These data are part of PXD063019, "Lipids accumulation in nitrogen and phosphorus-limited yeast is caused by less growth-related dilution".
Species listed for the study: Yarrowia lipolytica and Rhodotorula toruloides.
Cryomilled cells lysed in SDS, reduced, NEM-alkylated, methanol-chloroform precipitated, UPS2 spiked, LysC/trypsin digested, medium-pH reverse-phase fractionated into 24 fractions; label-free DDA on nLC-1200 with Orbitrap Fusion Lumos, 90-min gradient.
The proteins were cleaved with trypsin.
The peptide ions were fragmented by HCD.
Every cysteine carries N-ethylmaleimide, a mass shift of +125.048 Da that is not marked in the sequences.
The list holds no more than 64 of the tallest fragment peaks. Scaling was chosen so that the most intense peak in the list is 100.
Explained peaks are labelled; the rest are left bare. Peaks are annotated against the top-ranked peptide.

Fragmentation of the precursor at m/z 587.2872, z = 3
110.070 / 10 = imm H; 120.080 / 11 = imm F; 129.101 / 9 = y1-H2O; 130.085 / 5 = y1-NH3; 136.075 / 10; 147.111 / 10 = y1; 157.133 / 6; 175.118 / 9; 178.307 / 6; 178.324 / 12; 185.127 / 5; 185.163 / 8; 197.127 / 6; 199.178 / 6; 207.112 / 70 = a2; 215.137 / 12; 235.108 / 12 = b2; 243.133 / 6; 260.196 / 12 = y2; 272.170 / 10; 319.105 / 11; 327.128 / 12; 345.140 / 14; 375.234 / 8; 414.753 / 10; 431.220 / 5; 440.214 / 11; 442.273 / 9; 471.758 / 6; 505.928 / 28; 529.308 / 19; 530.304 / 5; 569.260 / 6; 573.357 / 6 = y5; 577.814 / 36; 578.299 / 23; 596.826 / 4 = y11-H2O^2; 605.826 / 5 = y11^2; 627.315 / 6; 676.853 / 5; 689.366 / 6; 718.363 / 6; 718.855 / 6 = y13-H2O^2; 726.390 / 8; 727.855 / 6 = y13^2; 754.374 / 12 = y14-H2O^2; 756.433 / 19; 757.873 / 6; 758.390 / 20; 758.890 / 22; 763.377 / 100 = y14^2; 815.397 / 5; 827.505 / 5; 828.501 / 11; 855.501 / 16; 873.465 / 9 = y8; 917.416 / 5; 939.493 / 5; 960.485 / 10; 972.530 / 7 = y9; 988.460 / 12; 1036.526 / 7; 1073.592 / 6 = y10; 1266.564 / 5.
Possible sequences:
- SFAEN(+0.98)HTVDNAAIELK (95%)
PTMs: deamidation on N5
Molecular formula: C76H118N20O28
Monoisotopic mass: 1758.8424 Da
Mass error: -1.5 ppm
Intensity explained: 39%
Backbone bonds with an ion: 9 of 15
Measured neutral mass: 1758.840 Da